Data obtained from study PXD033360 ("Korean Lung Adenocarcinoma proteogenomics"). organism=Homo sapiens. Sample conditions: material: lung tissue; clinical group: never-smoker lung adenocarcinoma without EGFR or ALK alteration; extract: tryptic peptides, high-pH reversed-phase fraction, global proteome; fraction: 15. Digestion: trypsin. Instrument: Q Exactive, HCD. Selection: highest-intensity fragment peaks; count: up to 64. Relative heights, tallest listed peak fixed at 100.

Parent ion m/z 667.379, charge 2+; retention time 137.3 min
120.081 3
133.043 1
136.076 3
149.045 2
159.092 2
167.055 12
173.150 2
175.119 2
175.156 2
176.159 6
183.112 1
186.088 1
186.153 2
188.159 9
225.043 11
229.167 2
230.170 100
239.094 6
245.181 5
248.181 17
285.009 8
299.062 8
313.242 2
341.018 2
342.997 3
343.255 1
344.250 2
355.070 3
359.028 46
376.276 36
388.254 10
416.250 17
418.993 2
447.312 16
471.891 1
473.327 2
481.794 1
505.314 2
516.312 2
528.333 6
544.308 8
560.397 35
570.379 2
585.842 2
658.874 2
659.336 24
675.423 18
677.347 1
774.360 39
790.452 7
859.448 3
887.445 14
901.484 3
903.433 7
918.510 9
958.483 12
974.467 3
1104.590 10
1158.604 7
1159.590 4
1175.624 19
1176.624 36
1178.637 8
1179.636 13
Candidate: [TMT6plex]-WQDDLAK[TMT6plex] 99%
Theoretical neutral mass: 1332.7443 Da | Matched intensity: 55% | Bonds covered: 6 of 6 | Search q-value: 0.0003 | Protein: LIM domain only protein 7 (LMO7, Q8WWI1) | Location: 738-744 | Species: Homo sapiens
Peak labels: {"159.092": "immonium W", "230.170": "intact tag", "376.276": "y1", "388.254": "a1", "416.250": "b1", "447.312": "y2", "516.312": "a2", "544.308": "b2", "560.397": "y3", "659.336": "b3", "675.423": "y4", "774.360": "b4", "790.452": "y5", "859.448": "a5", "887.445": "b5", "901.484": "y6-17", "918.510": "y6", "958.483": "b6"}